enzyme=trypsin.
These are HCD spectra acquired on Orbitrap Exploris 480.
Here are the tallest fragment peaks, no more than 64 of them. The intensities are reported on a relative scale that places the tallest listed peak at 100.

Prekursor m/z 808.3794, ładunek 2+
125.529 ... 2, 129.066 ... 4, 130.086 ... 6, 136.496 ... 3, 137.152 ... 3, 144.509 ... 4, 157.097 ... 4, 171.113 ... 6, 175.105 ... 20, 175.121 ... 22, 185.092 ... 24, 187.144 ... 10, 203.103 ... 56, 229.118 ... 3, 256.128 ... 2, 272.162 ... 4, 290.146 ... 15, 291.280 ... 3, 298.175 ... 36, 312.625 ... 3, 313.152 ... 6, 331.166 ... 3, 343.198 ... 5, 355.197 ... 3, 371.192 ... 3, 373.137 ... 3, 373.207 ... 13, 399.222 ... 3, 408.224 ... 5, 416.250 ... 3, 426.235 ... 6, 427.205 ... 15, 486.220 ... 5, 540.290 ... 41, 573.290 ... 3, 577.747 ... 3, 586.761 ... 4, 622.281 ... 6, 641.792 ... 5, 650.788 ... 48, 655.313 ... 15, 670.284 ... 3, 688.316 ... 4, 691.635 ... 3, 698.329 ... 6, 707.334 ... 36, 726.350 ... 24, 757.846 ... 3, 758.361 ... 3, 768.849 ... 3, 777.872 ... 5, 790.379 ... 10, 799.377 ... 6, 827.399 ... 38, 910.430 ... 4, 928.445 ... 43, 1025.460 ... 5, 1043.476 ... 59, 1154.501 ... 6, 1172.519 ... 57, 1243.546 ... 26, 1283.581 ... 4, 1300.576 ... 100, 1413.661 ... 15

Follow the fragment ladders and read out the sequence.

The neutral mass of the precursor (m/z 808.3794, 2+) is 1614.744 Da.

y ladder, starting at 19.018 for water plus a proton, read from the C-terminus:
y1 175.121: +156.103 = R
y2 290.146: +115.025 = D
y3 427.205: +137.059 = H
y4 540.290: +113.085 = L/I
y5 655.313: +115.023 = D
y6 726.350: +71.037 = A
y7 827.399: +101.049 = T
y8 928.445: +101.046 = T
y9 1043.476: +115.031 = D
y10 1172.519: +129.043 = E
y11 1243.546: +71.027 = A
y12 1300.576: +57.030 = G
y13 1413.661: +113.085 = L/I
End of the y ladder to MH+: 202.09 = a mass that would fit A + M, or C + V, or T + T

b series, read from the N-terminus, starting from a proton (1.007):
b2 203.103: +202.096 = a mass that would fit A + M, or C + V, or T + T
b4 373.207: +170.104 = a mass that would fit A + V, or G + L/I
b6 573.290: +200.083 = a mass that would fit A + E
b7 688.316: +115.026 = D

Combined: {202.096}LGAEDTTADLHDR. These steps give only the mass of each gap. Mass does not tell L from I, so L stands for either.

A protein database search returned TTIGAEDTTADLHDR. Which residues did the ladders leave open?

TT weighs 202.095, for the gap of 202.096.
Calculated mass 1614.749 Da; observed 1614.744 Da.

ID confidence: very strong
Peaks accounted for:
* 129.066 = internal-GA
* 171.113 = internal-IG
* 175.105 = a2
* 175.121 = y1
* 185.092 = b2-H2O
* 203.103 = b2
* 229.118 = internal-DL
* 272.162 = internal-TIG
* 290.146 = y2
* 298.175 = b3-H2O
* 343.198 = internal-TIGA
* 355.197 = b4-H2O
* 371.192 = internal-IGAE
* 373.137 = internal-GAED
* 373.207 = b4
* 426.235 = b5-H2O
* 427.205 = y3
* 540.290 = y4
* 573.290 = b6
* 586.761 = y10 2+
* 622.281 = y11 2+
* 641.792 = y12-H2O 2+
* 650.788 = y12 2+
* 655.313 = y5
* 688.316 = b7
* 698.329 = y13-H2O 2+
* 707.334 = y13 2+
* 726.350 = y6
* 799.377 = prec-H2O 2+
* 827.399 = y7
* 910.430 = y8-H2O
* 928.445 = y8
* 1025.460 = y9-H2O
* 1043.476 = y9
* 1154.501 = y10-H2O
* 1172.519 = y10
* 1243.546 = y11
* 1300.576 = y12
* 1413.661 = y13